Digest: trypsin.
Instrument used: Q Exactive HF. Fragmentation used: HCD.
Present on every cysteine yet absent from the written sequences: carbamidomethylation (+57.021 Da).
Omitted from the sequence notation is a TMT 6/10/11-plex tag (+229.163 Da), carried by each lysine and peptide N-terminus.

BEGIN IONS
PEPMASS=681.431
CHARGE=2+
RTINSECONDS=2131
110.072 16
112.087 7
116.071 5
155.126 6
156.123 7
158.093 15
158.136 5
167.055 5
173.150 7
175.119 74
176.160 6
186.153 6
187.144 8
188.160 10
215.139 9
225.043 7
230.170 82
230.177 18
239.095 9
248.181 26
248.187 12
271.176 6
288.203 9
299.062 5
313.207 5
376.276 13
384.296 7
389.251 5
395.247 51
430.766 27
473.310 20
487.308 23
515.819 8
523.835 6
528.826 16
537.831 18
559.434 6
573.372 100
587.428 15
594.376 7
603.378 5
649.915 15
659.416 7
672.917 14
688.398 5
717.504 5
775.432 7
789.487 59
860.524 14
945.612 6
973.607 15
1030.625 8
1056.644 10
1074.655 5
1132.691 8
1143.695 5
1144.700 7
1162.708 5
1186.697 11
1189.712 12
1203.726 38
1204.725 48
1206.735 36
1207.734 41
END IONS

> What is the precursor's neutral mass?
By the relation M = (m/z − 1.00728) × 2, M is 1360.847 Da.

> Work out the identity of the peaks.
- 112.09: Imm-R-NH3
- 158.09: y1-NH3+
- 175.12: y1+
- 187.14: int LT-CO
- 215.14: int LT
- 230.17: cleaved tag
- 271.18: y2-NH3+
- 288.20: y2+
- 389.25: y3+
- 430.77: b4++
- 487.31: b5++
- 528.83: b6-H2O++
- 537.83: b6++
- 559.43: a1+
- 573.37: y5+
- 587.43: b1+
- 594.38: b7++
- 672.92: parent-NH3++
- 688.40: y6+
- 775.43: y7+
- 789.49: b3+
- 860.52: b4+
- 945.61: a5+
- 973.61: b5+
- 1056.64: b6-H2O+
- 1074.66: b6+

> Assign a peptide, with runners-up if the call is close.
KSDALTLR [confident, 99%]